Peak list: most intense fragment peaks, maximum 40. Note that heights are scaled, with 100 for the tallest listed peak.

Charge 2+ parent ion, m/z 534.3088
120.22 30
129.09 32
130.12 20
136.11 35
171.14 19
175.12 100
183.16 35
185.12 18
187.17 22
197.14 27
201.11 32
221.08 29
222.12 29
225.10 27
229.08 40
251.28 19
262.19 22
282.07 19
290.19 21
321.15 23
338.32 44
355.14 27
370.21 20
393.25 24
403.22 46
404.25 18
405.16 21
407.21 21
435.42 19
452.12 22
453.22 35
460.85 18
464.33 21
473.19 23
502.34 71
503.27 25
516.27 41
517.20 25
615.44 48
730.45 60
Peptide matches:
  [-18.0106]-EIIDLVLDR (0.99)
Chemical formula: C48H82N12O15; Precursor error: +0.7 ppm; Explained intensity: 42%; Bond coverage: 7 of 8
Marked peaks: 175.12 (y1 +R); 290.19 (y2 +D); 403.22 (y3 +L); 502.34 (y4 +V); 615.44 (y5 +L); 730.45 (y6 +D); 225.10 (b2 +[-18.0106]-EI); 338.32 (b3 +I); 453.22 (b4 +D); 197.14 (a2); 404.25 (y3 iso1); 503.27 (y4 iso1)

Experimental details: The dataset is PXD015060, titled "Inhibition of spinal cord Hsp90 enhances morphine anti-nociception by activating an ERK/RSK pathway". The sample is from Mus musculus. Sample conditions: material: spinal cord lysate; extract: SDS-PAGE gel slice, in-gel trypsin digest. These spectra were measured on Orbitrap Fusion Lumos. Expect fragment mass errors of up to 0.5 m/z.